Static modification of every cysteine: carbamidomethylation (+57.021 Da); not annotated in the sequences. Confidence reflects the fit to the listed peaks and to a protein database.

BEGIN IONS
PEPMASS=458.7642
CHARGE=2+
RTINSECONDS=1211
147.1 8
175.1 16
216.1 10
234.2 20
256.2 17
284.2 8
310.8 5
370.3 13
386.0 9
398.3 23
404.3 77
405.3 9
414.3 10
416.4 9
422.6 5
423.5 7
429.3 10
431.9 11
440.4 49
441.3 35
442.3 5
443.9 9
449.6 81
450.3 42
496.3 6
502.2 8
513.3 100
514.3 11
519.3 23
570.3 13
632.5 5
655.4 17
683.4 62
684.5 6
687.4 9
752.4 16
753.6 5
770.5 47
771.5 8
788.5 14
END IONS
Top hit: RQIN(deam)GLSK
Est. probability: 0.99
Calculated mass: 915.5138 Da; Precursor mass error: +0.1 ppm; Share of listed intensity explained: 68%; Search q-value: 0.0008; Precursor neutral mass: 915.514 Da; Stretches of unproven order: R1-Q2
Assigned peaks:
147.1 → y1
234.2 → y2
404.3 → y4
519.3 → y5
632.5 → y6
398.3 → b3
513.3 → b4
570.3 → b5
683.4 → b6
770.5 → b7
216.1 → y2-H2O
502.2 → y5-NH3
496.3 → b4-NH3
752.4 → b7-H2O
370.3 → a3
655.4 → a6
449.6 → precursor-H2O++
405.3 → y4 iso1
514.3 → b4 iso1
684.5 → b6 iso1
753.6 → b7-H2O iso1
771.5 → b7 iso1

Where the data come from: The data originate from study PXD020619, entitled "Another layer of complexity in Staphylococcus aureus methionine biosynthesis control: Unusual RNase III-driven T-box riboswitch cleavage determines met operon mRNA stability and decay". Source organism: Staphylococcus aureus subsp. aureus str. Newman. Protease used: trypsin. The fragmentation method was CID. Fragments were measured at unit resolution, so match them within 0.5 m/z.